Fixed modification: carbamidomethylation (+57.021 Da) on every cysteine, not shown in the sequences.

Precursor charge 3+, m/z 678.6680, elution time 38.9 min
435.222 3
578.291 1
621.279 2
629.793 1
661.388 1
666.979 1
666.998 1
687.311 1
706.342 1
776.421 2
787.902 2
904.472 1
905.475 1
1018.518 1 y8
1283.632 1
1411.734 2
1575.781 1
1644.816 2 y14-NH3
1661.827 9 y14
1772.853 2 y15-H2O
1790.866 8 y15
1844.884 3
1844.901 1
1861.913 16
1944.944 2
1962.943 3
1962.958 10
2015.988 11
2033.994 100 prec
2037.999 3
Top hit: SREPQSIM(ox)AEIQDLWSK
Probability: 0.60
Neutral mass: 2032.982 Da

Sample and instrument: Sample species: Flavobacterium johnsoniae. Conditions of this sample: medium: CYE medium. The proteins were cleaved with trypsin. Tandem mass spectra were obtained on timsTOF Pro.